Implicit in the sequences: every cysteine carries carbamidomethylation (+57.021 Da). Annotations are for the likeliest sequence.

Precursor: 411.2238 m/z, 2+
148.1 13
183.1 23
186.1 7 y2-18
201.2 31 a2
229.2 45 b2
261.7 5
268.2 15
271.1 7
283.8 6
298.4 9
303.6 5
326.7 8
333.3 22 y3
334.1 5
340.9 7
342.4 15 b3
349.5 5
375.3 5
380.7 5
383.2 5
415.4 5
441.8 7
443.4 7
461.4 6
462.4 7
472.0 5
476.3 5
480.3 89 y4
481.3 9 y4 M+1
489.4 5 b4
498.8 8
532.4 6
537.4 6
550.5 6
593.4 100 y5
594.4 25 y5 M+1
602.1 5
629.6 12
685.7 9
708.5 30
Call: DLIFEGK
ID confidence: high
Calculated mass: 820.4331 Da; Error: -0.0 ppm; Matched intensity: 59%; Cleavages seen: 3 of 6; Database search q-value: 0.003

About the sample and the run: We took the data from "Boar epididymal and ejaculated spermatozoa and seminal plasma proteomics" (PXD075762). Sample origin: Sus scrofa domesticus. Recorded for this sample: strain: Pietrain; material: epididymal spermatozoa; health: mature fertile; fraction: gel band 19; extract: SDS extraction, SDS-PAGE in-gel tryptic digest. Enzymatic digestion was performed using trypsin. Acquisition: CID on LTQ Orbitrap Velos. The fragment scans are low resolution (about ±0.5 m/z).